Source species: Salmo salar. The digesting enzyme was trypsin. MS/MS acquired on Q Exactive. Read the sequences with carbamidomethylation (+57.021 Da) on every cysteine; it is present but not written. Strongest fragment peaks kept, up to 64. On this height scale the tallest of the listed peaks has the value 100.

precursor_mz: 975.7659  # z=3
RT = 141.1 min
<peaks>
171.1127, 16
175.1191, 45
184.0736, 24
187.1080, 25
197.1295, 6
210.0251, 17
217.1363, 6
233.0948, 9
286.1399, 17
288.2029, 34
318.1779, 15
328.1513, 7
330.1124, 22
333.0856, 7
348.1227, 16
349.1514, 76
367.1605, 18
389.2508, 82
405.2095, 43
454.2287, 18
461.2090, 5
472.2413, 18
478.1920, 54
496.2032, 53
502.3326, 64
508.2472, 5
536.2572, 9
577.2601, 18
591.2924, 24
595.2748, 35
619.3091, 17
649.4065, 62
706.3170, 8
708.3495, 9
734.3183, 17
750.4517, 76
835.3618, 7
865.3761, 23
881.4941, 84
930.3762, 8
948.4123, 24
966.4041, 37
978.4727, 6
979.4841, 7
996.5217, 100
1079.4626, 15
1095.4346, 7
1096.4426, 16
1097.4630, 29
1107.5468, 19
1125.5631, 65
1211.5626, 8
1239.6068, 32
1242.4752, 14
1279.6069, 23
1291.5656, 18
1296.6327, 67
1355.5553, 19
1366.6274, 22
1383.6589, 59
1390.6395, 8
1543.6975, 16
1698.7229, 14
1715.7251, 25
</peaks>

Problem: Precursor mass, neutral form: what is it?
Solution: 2924.276 Da, which is the difference m/z − 1.00728 multiplied by 3.

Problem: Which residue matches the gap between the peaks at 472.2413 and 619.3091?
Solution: The gap equals 147.0678 and corresponds to phenylalanine (F), which has a residue mass of 147.0684.

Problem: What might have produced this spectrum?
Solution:
#1 DVKEFMDTMLGDCSGNEDMTFLTLR	99%

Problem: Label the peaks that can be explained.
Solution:
internal LG: 171.1127
y1+: 175.1191
a2+: 187.1080
internal TM: 233.0948
internal LGD: 286.1399
y2+: 288.2029
internal MDT-H2O: 330.1124
internal GDC: 333.0856
internal MDT: 348.1227
y3+: 389.2508
b4-H2O+: 454.2287
internal DTML: 461.2090
b4+: 472.2413
y4+: 502.3326
internal KEFM: 536.2572
b5+: 619.3091
y5+: 649.4065
y6+: 750.4517
b7+: 865.3761
y7+: 881.4941
b8-H2O+: 948.4123
y8-NH3+: 979.4841
y8+: 996.5217
b9-H2O+: 1079.4626
b9+: 1097.4630
y9-H2O+: 1107.5468
y9+: 1125.5631
y10+: 1239.6068
y11-NH3+: 1279.6069
y11+: 1296.6327
y12-NH3+: 1366.6274
y12+: 1383.6589
y13+: 1543.6975
y15-NH3+: 1698.7229
y15+: 1715.7251

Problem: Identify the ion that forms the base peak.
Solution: The peak at m/z 996.5217 is assigned to y8+, which represents the last 8 residues (DMTFLTLR), charge 1+.

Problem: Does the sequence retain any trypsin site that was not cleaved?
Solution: Cleavage was missed after K3, for a total of 1.

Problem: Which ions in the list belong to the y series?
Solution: y1, y2, y3, y4, y5, y6, y7, y8, y9, y10, y11, y12, y13 and y15.

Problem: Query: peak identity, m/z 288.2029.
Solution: The ion observed at m/z 288.2029 is y2+. It represents the last 2 residues (LR), charge 1+.